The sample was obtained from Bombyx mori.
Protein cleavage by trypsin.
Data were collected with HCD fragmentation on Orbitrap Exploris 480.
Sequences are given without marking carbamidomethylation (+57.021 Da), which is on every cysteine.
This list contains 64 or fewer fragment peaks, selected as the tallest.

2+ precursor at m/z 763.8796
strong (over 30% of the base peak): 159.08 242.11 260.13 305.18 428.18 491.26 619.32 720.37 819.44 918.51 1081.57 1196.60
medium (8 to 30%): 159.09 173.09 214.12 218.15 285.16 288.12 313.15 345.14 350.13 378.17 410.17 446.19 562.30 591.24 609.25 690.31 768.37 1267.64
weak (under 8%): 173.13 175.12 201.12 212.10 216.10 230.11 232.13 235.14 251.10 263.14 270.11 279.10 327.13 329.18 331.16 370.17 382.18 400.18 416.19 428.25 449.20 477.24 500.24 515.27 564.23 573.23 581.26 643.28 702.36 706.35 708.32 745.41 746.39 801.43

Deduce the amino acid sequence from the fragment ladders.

Neutral precursor mass: 1525.745 Da, from m/z 763.8796 at charge 2+.

y ladder, starting at 19.018 for water plus a proton, read from the C-terminus:
y2 218.15: +199.13 = tentatively A + K, order unknown
y3 305.18: +87.03 = S
y4 491.26: +186.08 = W
y5 562.30: +71.04 = A
y6 619.32: +57.02 = G
y7 720.37: +101.05 = T
y8 819.44: +99.07 = V
y9 918.51: +99.07 = V
y10 1081.57: +163.06 = Y
y11 1196.60: +115.03 = D
y12 1267.64: +71.04 = A
Subtract the last y ion from the whole peptide (MH+): 259.11 = tentatively C(+57.02) + V, or M + Q, order unknown

b-ion ladder, read starting at the N-terminus, from a single proton (1.007):
b2 159.08: +158.07 = tentatively A + S, or G + T, order unknown
b3 260.13: +101.05 = T
b4 331.16: +71.03 = A
b5 446.19: +115.03 = D
b6 609.25: +163.06 = Y
b7 708.32: +99.07 = V

What the steps support is [158.07]TADYVVTGAWS[199.13]; they leave the rest open.

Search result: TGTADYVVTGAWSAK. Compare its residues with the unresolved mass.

158.07 Da is TG, whose residues add up to 158.069.
199.13 Da is AK, whose residues add up to 199.132.
The peptide's calculated mass is 1525.741 Da.

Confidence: 99%
Peaks accounted for:
mz,ion
159.08,b2+
159.09,immonium W
173.09,TA internal
201.12,y2-NH3+
212.10,GTA-H2O internal
218.15,y2+
230.11,GTA internal
232.13,a3+
235.14,YV-CO internal
242.11,b3-H2O+
251.10,DY-CO internal
260.13,b3+
263.14,YV internal
270.11,TAD-H2O internal
279.10,DY internal
288.12,TAD internal
305.18,y3+
313.15,b4-H2O+
329.18,VTGA internal
331.16,b4+
345.14,GTAD internal
350.13,ADY internal
378.17,DYV internal
416.19,TGAW internal
428.18,b5-H2O+
446.19,b5+
449.20,ADYV internal
491.26,y4+
562.30,y5+
581.26,a6+
591.24,b6-H2O+
609.25,b6+
619.32,y6+
690.31,b7-H2O+
702.36,y7-H2O+
708.32,b7+
720.37,y7+
801.43,y8-H2O+
819.44,y8+
918.51,y9+
1081.57,y10+
1196.60,y11+
1267.64,y12+